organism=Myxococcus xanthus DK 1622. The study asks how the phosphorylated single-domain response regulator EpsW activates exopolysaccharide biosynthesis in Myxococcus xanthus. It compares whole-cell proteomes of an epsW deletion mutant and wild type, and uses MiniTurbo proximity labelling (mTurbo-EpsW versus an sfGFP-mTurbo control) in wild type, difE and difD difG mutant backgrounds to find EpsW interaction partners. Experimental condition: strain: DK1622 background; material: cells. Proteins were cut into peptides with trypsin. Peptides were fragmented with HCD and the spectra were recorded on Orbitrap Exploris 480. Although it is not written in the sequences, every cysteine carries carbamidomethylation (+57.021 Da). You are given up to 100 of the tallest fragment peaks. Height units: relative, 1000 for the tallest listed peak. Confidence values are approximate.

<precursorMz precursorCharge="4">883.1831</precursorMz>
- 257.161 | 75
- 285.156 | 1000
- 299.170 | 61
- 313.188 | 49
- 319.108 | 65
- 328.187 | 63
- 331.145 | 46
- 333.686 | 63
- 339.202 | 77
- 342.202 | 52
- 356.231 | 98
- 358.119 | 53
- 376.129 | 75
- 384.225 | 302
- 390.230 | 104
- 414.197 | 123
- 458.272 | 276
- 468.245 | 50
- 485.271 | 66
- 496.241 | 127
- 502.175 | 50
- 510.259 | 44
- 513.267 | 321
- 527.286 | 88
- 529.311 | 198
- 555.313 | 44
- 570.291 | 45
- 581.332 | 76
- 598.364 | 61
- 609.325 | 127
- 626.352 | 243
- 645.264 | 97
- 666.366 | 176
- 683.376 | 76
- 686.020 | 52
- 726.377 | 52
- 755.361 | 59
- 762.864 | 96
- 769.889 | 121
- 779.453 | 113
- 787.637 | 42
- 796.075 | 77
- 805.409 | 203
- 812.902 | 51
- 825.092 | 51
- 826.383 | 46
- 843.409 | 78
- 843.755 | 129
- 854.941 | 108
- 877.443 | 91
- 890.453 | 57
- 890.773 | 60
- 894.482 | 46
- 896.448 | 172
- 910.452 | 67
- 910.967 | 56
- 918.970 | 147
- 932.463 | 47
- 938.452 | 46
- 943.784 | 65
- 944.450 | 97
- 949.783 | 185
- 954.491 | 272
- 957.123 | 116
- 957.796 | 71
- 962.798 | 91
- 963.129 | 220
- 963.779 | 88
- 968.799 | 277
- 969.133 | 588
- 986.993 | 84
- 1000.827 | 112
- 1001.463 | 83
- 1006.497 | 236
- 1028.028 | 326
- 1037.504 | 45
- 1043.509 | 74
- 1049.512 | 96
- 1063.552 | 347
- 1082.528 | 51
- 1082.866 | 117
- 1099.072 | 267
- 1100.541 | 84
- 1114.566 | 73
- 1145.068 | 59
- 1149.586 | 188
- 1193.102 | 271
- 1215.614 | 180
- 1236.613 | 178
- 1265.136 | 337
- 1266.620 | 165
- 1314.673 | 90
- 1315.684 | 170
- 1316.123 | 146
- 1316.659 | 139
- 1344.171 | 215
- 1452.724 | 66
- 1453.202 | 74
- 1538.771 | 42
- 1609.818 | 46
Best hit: ANVVELGCGTGSSTAAFAQVASHVTGYDIHAPSVR (confidence 99%)
Formula: C151H237N45O51S
Precursor mass error: -0.6 ppm
Intensity explained: 74%
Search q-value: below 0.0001
Species: Myxococcus xanthus
Ions assigned:
* 285.156 = b3+
* 969.133 = y29+++ isotope
* 1063.552 = y20++
* 1265.136 = y25++
* 1028.028 = y19++
* 513.267 = b5+
* 384.225 = b4+
* 968.799 = y29+++
* 458.272 = y4+
* 954.491 = y18++
* 1193.102 = y23++
* 1099.072 = y21++
* 626.352 = b6+
* 1006.497 = y30+++
* 1344.171 = y27++
* 805.409 = y15++
* 529.311 = y5+
* 1149.586 = y22++
* 949.783 = y28+++
* 1215.614 = y11+
* 1236.613 = y24++
* 666.366 = y6+
* 896.448 = y27+++
* 918.970 = y17++
* 843.755 = y25+++
* 609.325 = b6-NH3+
* 496.241 = b5-NH3+
* 769.889 = y14++
* 1082.866 = y32+++ isotope
* 779.453 = y7+
* 854.941 = y16++
* 390.230 = y7++
* 356.231 = a4+
* 1049.512 = y31+++
* 877.443 = y26+++
* 1314.673 = y12+
* 1001.463 = b10+
* 843.409 = b8+
* 683.376 = b7+
* 257.161 = a3+
* 376.129 = internal GCGT
* 1114.566 = y10+
* 910.452 = y17-NH3++
* 485.271 = a5+
* 319.108 = internal CGT
* 328.187 = internal VVE
* 333.686 = y6++
* 299.170 = internal AQV
* 726.377 = y13++
* 342.202 = internal VEL
* 1082.528 = y32+++
* 313.188 = internal NVV
* 331.145 = internal LGC
* 1609.818 = y15+
* 894.482 = y8+
* 826.383 = b8-NH3+
* 570.291 = y16+++
* 1538.771 = y14+